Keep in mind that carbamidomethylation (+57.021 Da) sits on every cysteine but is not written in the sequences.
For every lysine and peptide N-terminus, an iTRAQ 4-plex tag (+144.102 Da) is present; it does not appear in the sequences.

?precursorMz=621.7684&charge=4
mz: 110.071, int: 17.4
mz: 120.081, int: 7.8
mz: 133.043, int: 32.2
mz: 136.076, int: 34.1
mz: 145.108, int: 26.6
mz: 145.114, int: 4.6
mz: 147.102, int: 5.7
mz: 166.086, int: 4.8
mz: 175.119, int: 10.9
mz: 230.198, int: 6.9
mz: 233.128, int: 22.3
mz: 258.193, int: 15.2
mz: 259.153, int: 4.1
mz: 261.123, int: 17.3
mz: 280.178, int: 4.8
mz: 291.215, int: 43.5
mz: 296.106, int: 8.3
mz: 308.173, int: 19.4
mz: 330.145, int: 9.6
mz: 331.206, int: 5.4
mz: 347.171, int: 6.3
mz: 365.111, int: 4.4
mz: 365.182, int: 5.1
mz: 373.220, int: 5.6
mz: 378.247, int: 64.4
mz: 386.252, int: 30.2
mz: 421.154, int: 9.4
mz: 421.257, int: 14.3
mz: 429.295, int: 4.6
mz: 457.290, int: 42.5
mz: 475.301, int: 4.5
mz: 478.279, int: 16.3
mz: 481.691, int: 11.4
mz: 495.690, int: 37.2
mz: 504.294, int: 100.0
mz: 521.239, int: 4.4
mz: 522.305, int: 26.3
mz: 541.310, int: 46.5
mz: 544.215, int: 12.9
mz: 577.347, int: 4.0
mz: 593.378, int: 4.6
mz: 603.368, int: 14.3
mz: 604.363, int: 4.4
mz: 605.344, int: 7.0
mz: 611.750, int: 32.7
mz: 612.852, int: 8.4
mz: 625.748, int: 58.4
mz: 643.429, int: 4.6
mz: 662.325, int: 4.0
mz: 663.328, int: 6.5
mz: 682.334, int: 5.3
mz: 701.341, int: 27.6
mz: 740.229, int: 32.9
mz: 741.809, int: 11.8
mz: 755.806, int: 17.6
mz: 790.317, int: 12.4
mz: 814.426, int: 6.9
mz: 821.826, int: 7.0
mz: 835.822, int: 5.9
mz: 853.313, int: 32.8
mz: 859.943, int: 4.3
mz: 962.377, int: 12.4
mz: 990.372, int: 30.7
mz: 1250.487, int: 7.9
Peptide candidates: {"CCCDLHPYPYCLCYSK": "secure"}
Monoisotopic mass: 2483.0444 Da | Precursor mass error: +0.0 ppm | Intensity explained: 54% | Bond coverage: 11 of 15 | Protein match: Outer dense fiber protein 1 (Odf1, Q61999) | Position in protein: 45-60 | Taxon: Mus musculus | Observed mass: 2483.044 Da | Peptide ends: one end was not made by the enzyme
Peak labels:
mz: 110.071, int: 17.4 imm H
mz: 120.081, int: 7.8 n/a
mz: 133.043, int: 32.2 imm C(cam)
mz: 136.076, int: 34.1 imm Y
mz: 145.108, int: 26.6 cleaved tag
mz: 145.114, int: 4.6 n/a
mz: 147.102, int: 5.7 n/a
mz: 166.086, int: 4.8 n/a
mz: 175.119, int: 10.9 n/a
mz: 230.198, int: 6.9 n/a
mz: 233.128, int: 22.3 int PY-CO
mz: 258.193, int: 15.2 n/a
mz: 259.153, int: 4.1 n/a
mz: 261.123, int: 17.3 int PY
mz: 280.178, int: 4.8 n/a
mz: 291.215, int: 43.5 y1
mz: 296.106, int: 8.3 n/a
mz: 308.173, int: 19.4 n/a
mz: 330.145, int: 9.6 n/a
mz: 331.206, int: 5.4 n/a
mz: 347.171, int: 6.3 n/a
mz: 365.111, int: 4.4 n/a
mz: 365.182, int: 5.1 n/a
mz: 373.220, int: 5.6 n/a
mz: 378.247, int: 64.4 y2
mz: 386.252, int: 30.2 n/a
mz: 421.154, int: 9.4 int PYC
mz: 421.257, int: 14.3 n/a
mz: 429.295, int: 4.6 n/a
mz: 457.290, int: 42.5 n/a
mz: 475.301, int: 4.5 n/a
mz: 478.279, int: 16.3 n/a
mz: 481.691, int: 11.4 n/a
mz: 495.690, int: 37.2 b6^2
mz: 504.294, int: 100.0 n/a
mz: 521.239, int: 4.4 int PYPY
mz: 522.305, int: 26.3 n/a
mz: 541.310, int: 46.5 y3
mz: 544.215, int: 12.9 b7^2
mz: 577.347, int: 4.0 n/a
mz: 593.378, int: 4.6 n/a
mz: 603.368, int: 14.3 n/a
mz: 604.363, int: 4.4 n/a
mz: 605.344, int: 7.0 n/a
mz: 611.750, int: 32.7 n/a
mz: 612.852, int: 8.4 n/a
mz: 625.748, int: 58.4 b8^2
mz: 643.429, int: 4.6 n/a
mz: 662.325, int: 4.0 n/a
mz: 663.328, int: 6.5 n/a
mz: 682.334, int: 5.3 n/a
mz: 701.341, int: 27.6 y4
mz: 740.229, int: 32.9 b4
mz: 741.809, int: 11.8 n/a
mz: 755.806, int: 17.6 b10^2
mz: 790.317, int: 12.4 n/a
mz: 814.426, int: 6.9 y5
mz: 821.826, int: 7.0 n/a
mz: 835.822, int: 5.9 b11^2
mz: 853.313, int: 32.8 b5
mz: 859.943, int: 4.3 n/a
mz: 962.377, int: 12.4 a6
mz: 990.372, int: 30.7 b6
mz: 1250.487, int: 7.9 b8

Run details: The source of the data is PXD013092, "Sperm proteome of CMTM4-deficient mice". The biological source of the sample is Mus musculus. The sample: material: sperm; itraq mix: Cmtm4 knockout and wild type. Digested with trypsin. Instrument for these spectra: Q Exactive.